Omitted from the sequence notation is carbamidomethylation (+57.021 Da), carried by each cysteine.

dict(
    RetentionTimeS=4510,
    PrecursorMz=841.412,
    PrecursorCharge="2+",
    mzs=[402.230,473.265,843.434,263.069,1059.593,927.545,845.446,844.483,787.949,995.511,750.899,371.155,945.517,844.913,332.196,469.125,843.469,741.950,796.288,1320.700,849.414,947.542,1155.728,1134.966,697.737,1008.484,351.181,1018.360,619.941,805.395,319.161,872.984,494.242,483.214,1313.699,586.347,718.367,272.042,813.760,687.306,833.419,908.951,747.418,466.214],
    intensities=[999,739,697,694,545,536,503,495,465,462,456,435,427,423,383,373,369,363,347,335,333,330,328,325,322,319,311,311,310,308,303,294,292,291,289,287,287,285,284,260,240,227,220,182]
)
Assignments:
* 402.230 = y4
* 473.265 = y5
* 586.347 = y6
* 927.545 = y9
* 718.367 = y13 2+
Peptide call: DMVDFM(ox)DLLLAPASK (0.60); DM(ox)VDFMDLLLAPASK (0.30)

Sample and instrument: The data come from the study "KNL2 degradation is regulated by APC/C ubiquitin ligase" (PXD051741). The specimen is from Arabidopsis thaliana. Recorded for this sample: extract: IgG bead affinity purification, in-gel tryptic digest. Peptides were generated by digestion with trypsin. Note that the instrument was maXis.